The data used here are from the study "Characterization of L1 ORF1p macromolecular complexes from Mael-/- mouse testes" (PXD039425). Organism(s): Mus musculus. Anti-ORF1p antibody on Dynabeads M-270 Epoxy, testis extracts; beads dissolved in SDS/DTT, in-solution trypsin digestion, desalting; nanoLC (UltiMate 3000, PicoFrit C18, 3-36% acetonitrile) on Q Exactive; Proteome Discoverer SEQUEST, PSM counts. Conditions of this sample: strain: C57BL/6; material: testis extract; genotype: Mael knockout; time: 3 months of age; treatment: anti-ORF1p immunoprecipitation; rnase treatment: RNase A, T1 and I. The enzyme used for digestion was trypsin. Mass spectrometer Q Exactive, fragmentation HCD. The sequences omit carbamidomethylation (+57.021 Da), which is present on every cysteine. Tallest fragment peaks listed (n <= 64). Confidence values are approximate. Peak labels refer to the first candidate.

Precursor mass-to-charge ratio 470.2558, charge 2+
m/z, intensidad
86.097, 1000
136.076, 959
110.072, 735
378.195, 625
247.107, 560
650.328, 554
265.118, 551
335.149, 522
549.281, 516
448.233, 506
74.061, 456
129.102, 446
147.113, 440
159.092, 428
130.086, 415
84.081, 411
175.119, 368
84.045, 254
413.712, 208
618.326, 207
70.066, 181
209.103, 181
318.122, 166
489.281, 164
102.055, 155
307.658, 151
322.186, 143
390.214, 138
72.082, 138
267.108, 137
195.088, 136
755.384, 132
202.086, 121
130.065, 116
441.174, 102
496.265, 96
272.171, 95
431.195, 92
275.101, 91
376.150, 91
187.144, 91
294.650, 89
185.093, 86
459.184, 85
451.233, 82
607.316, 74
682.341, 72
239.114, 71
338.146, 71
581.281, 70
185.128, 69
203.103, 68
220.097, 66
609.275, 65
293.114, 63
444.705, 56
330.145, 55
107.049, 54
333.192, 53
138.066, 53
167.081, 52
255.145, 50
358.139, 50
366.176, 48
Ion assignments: y1 +K 147.113, y2 +W 333.192, y3 +G 390.214, y4 +V 489.281, y5 +E 618.326, y6 +H 755.384, y6^2+ 378.195, y7^2+ +A 413.712, b2 +LA 185.128, b3 +H 322.186, b4 +E 451.233, b6 +VG 607.316, y1-18 129.102, y1-17 130.086, internal AHE 338.146, internal HEV 366.176, imm(V) 72.082, imm(E-18) 84.045, imm(K-17) 84.081, imm(L/I) 86.097, imm(E) 102.055, imm(H) 110.072, imm(W) 159.092
Plausible peptides:
#1 LAHEVGWK (prob. 99%)
Mods: none | Elemental formula: C44H66N12O11 | Monoisotopic mass: 938.4974 Da | Mass error: -0.4 ppm | Intensity explained: 45% | Backbone bonds with an ion: 7 of 7 | Precursor neutral mass: 938.497 Da